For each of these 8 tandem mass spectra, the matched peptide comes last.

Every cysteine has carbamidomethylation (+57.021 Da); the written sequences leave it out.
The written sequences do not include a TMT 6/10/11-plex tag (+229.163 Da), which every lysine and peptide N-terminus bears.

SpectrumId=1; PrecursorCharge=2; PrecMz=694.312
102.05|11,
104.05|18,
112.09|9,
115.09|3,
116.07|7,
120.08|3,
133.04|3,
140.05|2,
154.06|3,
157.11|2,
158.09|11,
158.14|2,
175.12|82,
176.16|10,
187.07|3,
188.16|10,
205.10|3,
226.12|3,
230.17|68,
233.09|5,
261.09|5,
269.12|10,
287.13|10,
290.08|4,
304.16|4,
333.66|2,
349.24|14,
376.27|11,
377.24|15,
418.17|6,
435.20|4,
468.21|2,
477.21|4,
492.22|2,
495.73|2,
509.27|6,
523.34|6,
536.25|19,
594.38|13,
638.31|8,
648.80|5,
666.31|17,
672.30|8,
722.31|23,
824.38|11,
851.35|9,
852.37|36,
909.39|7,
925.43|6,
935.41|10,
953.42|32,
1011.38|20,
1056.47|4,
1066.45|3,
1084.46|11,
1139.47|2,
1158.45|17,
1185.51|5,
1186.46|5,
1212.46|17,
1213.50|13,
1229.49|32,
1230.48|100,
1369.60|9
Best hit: FCEGETMER
Posterior probability: 99%
Modifications: only the fixed ones
Chemical formula: C54[13C]4H91N14[15N]O20S2
Share of listed intensity explained: 63%
Cleavages seen: 7 of 8
Taxon: Nematostella vectensis
Annotation: 175.12 = y1; 304.16 = y2; 435.20 = y3; 536.25 = y4; 722.31 = y6; 851.35 = y7; 1011.38 = y8; 377.24 = b1; 666.31 = b3; 852.37 = b5; 953.42 = b6; 1084.46 = b7; 1213.50 = b8; 157.11 = y1-H2O; 158.09 = y1-NH3; 287.13 = y2-NH3; 418.17 = y3-NH3; 935.41 = b6-H2O; 1066.45 = b7-H2O; 349.24 = a1; 509.27 = a2; 638.31 = a3; 824.38 = a5; 925.43 = a6; 1056.47 = a7; 1185.51 = a8; 187.07 = int. EG; 205.10 = int. TM-CO; 233.09 = int. TM; 261.09 = int. ME; 290.08 = int. CE; 102.05 = immonium E; 104.05 = immonium M; 112.09 = immonium R-NH3; 120.08 = immonium F; 133.04 = immonium C(cam); 230.17 = cleaved tag

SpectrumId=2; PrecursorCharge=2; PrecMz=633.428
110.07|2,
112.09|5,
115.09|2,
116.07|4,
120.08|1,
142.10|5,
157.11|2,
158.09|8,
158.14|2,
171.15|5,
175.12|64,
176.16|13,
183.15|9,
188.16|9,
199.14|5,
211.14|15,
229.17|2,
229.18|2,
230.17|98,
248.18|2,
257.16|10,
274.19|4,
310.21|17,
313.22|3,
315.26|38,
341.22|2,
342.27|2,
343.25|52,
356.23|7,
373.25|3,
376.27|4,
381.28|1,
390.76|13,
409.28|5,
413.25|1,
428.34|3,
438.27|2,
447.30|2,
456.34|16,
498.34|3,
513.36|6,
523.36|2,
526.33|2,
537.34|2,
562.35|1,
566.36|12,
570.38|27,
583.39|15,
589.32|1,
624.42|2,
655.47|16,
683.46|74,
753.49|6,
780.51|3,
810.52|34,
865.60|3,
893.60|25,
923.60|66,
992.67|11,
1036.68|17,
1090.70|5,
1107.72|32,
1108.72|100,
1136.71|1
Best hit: ILGGIPIVVR
Posterior probability: 99%
Modifications: only the fixed ones
Chemical formula: C57[13C]4H109N14[15N]O13
Share of listed intensity explained: 74%
Cleavages seen: 9 of 9
Taxon: Nematostella vectensis
Annotation: 175.12 = y1; 274.19 = y2; 373.25 = y3; 583.39 = y5; 753.49 = y7; 810.52 = y8; 923.60 = y9; 343.25 = b1; 456.34 = b2; 513.36 = b3; 570.38 = b4; 683.46 = b5; 780.51 = b6; 893.60 = b7; 992.67 = b8; 157.11 = y1-H2O; 158.09 = y1-NH3; 257.16 = y2-NH3; 356.23 = y3-NH3; 566.36 = y5-NH3; 315.26 = a1; 428.34 = a2; 655.47 = a5; 865.60 = a7; 624.42 = precursor-H2O++; 171.15 = int. VV-CO; 183.15 = int. IP-CO; 199.14 = int. VV; 211.14 = int. IP; 310.21 = int. PIV; 341.22 = int. LGGI; 409.28 = int. PIVV; 112.09 = immonium R-NH3; 230.17 = cleaved tag

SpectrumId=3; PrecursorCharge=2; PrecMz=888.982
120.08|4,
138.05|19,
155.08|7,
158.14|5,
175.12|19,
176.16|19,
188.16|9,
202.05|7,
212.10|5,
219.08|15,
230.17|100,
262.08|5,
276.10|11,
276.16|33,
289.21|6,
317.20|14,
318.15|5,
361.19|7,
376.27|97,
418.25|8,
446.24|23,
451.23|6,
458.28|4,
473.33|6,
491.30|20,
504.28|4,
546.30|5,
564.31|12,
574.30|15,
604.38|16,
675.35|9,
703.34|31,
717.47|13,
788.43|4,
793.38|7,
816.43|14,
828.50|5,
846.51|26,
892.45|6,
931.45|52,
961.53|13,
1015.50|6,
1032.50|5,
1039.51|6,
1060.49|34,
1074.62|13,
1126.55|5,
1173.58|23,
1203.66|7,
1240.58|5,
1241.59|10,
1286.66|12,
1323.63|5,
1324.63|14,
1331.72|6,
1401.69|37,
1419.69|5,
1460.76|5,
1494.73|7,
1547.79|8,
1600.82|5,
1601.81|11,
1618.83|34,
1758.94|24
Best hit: SEQELDELLDK
Posterior probability: 99%
Modifications: only the fixed ones
Chemical formula: C71[13C]8H131N15[15N]2O28
Share of listed intensity explained: 63%
Cleavages seen: 10 of 10
Taxon: Nematostella vectensis
Annotation: 376.27 = y1; 491.30 = y2; 604.38 = y3; 717.47 = y4; 846.51 = y5; 961.53 = y6; 1074.62 = y7; 1203.66 = y8; 1331.72 = y9; 1460.76 = y10; 317.20 = b1; 446.24 = b2; 574.30 = b3; 703.34 = b4; 816.43 = b5; 931.45 = b6; 1060.49 = b7; 1173.58 = b8; 1286.66 = b9; 1401.69 = b10; 828.50 = y5-H2O; 289.21 = a1; 418.25 = a2; 546.30 = a3; 675.35 = a4; 788.43 = a5; 1032.50 = a7; 230.17 = cleaved tag

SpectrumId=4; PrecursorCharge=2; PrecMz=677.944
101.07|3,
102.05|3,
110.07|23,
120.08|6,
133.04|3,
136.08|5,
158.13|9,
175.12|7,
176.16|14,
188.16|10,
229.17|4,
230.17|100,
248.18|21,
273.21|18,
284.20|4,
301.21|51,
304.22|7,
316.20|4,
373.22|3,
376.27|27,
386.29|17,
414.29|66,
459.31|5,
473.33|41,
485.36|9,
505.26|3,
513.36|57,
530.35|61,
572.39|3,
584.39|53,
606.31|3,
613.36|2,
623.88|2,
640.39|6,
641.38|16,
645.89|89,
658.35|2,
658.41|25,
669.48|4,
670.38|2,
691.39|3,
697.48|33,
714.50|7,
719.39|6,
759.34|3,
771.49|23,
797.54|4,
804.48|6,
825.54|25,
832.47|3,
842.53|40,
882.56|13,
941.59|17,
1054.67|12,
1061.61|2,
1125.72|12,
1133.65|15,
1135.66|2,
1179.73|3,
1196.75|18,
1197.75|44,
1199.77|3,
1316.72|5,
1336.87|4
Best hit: ALVALQGPK
Posterior probability: 99%
Modifications: only the fixed ones
Chemical formula: C57[13C]8H113N13[15N]2O15
Share of listed intensity explained: 66%
Cleavages seen: 8 of 8
Taxon: Nematostella vectensis
Annotation: 376.27 = y1; 473.33 = y2; 530.35 = y3; 658.41 = y4; 771.49 = y5; 842.53 = y6; 941.59 = y7; 1054.67 = y8; 301.21 = b1; 414.29 = b2; 513.36 = b3; 584.39 = b4; 697.48 = b5; 825.54 = b6; 882.56 = b7; 640.39 = y4-H2O; 641.38 = y4-NH3; 273.21 = a1; 386.29 = a2; 485.36 = a3; 669.48 = a5; 797.54 = a6; 284.20 = int. LVA; 101.07 = immonium Q; 230.17 = cleaved tag

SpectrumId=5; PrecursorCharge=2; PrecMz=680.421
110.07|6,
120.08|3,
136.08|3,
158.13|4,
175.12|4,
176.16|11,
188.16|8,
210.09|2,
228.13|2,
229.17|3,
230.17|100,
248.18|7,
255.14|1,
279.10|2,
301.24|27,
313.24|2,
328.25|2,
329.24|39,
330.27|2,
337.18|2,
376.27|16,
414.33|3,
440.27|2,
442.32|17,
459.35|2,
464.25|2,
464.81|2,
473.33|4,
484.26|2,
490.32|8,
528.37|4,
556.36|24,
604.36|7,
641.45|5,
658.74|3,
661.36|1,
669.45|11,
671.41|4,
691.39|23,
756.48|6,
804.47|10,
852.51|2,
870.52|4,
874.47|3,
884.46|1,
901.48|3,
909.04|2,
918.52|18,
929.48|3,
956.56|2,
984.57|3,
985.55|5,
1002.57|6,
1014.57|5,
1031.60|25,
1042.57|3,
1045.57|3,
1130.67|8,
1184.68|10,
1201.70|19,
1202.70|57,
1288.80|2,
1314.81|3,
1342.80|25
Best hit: VLNLSNNK
Posterior probability: 99%
Modifications: only the fixed ones
Chemical formula: C54[13C]8H108N14[15N]2O17
Share of listed intensity explained: 62%
Cleavages seen: 7 of 7
Taxon: Nematostella vectensis
Annotation: 376.27 = y1; 490.32 = y2; 604.36 = y3; 691.39 = y4; 804.47 = y5; 918.52 = y6; 1031.60 = y7; 329.24 = b1; 442.32 = b2; 556.36 = b3; 669.45 = b4; 756.48 = b5; 870.52 = b6; 984.57 = b7; 901.48 = y6-NH3; 1014.57 = y7-NH3; 852.51 = b6-H2O; 301.24 = a1; 414.33 = a2; 528.37 = a3; 641.45 = a4; 956.56 = a7; 671.41 = precursor-H2O++; 228.13 = int. LN; 230.17 = cleaved tag

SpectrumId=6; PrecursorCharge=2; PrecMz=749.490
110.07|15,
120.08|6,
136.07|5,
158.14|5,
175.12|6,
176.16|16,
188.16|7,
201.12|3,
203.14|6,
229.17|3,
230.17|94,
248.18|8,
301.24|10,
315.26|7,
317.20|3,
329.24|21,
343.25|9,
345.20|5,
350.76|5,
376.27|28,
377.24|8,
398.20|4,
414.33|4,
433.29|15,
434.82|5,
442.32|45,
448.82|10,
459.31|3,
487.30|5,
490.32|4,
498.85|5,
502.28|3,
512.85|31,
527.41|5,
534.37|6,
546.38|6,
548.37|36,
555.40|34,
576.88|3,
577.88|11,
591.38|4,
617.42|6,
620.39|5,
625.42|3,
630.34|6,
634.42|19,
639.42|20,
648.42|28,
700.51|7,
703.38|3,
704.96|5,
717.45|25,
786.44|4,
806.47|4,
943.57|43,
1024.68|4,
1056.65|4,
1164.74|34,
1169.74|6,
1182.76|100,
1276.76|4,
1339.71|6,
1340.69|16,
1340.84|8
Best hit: VLIPTQAIGK
Posterior probability: 99%
Modifications: only the fixed ones
Chemical formula: C64[13C]8H126N14[15N]2O17
Share of listed intensity explained: 37%
Cleavages seen: 7 of 9
Taxon: Nematostella vectensis
Annotation: 376.27 = y1; 433.29 = y2; 546.38 = y3; 617.42 = y4; 943.57 = y7; 1056.65 = y8; 1169.74 = y9; 329.24 = b1; 442.32 = b2; 555.40 = b3; 301.24 = a1; 414.33 = a2; 527.41 = a3; 398.20 = int. PTQA; 230.17 = cleaved tag

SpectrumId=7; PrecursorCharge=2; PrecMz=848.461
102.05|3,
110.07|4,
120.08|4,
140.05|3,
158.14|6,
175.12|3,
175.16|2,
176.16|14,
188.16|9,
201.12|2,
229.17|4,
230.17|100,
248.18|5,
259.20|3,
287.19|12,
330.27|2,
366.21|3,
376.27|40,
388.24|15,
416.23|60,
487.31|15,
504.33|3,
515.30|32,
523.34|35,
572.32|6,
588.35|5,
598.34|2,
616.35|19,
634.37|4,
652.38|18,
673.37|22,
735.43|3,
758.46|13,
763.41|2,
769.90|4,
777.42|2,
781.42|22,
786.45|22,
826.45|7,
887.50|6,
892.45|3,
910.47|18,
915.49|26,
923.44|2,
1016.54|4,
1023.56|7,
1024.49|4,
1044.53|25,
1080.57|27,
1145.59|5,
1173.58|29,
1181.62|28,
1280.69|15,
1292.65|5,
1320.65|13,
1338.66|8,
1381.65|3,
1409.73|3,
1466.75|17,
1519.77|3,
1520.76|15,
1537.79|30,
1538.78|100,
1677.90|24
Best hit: GEVTGLEEEFK
Posterior probability: 99%
Modifications: only the fixed ones
Chemical formula: C70[13C]8H124N14[15N]2O25
Share of listed intensity explained: 70%
Cleavages seen: 10 of 10
Annotation: 376.27 = y1; 523.34 = y2; 652.38 = y3; 781.42 = y4; 910.47 = y5; 1023.56 = y6; 1080.57 = y7; 1181.62 = y8; 1280.69 = y9; 1409.73 = y10; 287.19 = b1; 416.23 = b2; 515.30 = b3; 616.35 = b4; 673.37 = b5; 786.45 = b6; 915.49 = b7; 1044.53 = b8; 1173.58 = b9; 1320.65 = b10; 634.37 = y3-H2O; 763.41 = y4-H2O; 892.45 = y5-H2O; 598.34 = b4-H2O; 259.20 = a1; 388.24 = a2; 487.31 = a3; 588.35 = a4; 758.46 = a6; 887.50 = a7; 1016.54 = a8; 1145.59 = a9; 1292.65 = a10; 201.12 = int. VT; 102.05 = immonium E; 120.08 = immonium F; 230.17 = cleaved tag

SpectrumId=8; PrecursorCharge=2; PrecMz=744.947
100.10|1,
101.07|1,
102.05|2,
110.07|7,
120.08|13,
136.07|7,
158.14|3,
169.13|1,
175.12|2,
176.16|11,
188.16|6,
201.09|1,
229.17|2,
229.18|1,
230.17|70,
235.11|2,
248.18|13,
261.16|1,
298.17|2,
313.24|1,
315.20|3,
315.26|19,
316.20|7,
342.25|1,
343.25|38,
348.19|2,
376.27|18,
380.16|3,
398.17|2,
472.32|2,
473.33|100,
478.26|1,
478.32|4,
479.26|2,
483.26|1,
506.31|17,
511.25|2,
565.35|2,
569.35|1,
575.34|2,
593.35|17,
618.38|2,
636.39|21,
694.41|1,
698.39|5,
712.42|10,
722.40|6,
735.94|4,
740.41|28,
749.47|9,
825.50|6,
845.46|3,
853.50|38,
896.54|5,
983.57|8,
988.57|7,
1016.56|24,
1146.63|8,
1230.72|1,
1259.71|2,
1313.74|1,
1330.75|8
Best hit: LYSFLYPK
Posterior probability: 99%
Modifications: only the fixed ones
Chemical formula: C69[13C]8H115N11[15N]2O16
Share of listed intensity explained: 84%
Cleavages seen: 7 of 7
Taxon: Nematostella vectensis
Annotation: 376.27 = y1; 473.33 = y2; 636.39 = y3; 749.47 = y4; 896.54 = y5; 983.57 = y6; 1146.63 = y7; 343.25 = b1; 506.31 = b2; 593.35 = b3; 740.41 = b4; 853.50 = b5; 1016.56 = b6; 618.38 = y3-H2O; 575.34 = b3-H2O; 722.40 = b4-H2O; 315.26 = a1; 478.32 = a2; 565.35 = a3; 712.42 = a4; 825.50 = a5; 988.57 = a6; 735.94 = precursor-H2O++; 235.11 = int. SF; 261.16 = int. FL; 348.19 = int. SFL; 380.16 = int. YSF-H2O; 398.17 = int. YSF; 511.25 = int. YSFL; 120.08 = immonium F; 136.07 = immonium Y; 230.17 = cleaved tag

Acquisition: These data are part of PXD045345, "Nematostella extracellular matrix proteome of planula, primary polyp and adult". Organism(s): Nematostella vectensis. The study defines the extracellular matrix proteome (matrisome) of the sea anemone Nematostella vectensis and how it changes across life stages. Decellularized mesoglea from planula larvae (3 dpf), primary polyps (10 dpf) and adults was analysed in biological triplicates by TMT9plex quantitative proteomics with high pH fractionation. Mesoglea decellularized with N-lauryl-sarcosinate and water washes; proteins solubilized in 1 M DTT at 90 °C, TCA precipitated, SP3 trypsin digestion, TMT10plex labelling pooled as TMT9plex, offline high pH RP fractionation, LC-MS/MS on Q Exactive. The enzyme used for digestion was trypsin. MS/MS acquired on Q Exactive.